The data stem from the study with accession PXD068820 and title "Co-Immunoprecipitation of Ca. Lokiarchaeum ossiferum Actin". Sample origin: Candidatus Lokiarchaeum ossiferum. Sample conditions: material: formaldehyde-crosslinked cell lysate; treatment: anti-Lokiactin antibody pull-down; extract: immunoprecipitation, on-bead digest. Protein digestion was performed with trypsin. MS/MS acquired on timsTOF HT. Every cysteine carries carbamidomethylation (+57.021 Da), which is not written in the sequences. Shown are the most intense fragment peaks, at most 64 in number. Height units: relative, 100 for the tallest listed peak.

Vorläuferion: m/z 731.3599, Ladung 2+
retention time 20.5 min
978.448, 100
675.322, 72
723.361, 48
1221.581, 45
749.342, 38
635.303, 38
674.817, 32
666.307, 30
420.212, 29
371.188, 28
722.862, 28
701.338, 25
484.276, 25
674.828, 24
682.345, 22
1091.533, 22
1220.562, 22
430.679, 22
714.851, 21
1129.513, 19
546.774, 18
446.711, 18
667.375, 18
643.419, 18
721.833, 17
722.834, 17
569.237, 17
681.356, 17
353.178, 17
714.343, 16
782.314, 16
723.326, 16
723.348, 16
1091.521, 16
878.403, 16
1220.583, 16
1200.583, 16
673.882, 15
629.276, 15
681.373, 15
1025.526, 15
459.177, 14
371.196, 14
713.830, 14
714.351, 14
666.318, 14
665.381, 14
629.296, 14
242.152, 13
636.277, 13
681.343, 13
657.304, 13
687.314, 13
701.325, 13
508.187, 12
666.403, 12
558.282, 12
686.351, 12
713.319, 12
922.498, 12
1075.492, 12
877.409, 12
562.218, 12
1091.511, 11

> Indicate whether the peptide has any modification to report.
None to report.

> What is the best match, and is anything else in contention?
{"IQELTQNSQSADK": "near certain"}

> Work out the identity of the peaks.
242.152 b2
353.178 b3-H2O
371.196 b3
420.212 y4
484.276 b4
635.303 y6
666.307 y12-NH3^2+
674.817 y12^2+
722.862 precursor-NH3^2+
723.361 precursor-NH3^2+ isotope
749.342 y7
877.409 y8
978.448 y9
1091.533 y10
1200.583 b11
1220.583 y11

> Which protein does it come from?
Chromosome partition protein Smc (NEF87_000731, A0ABY6HPH9), residues 317 to 329.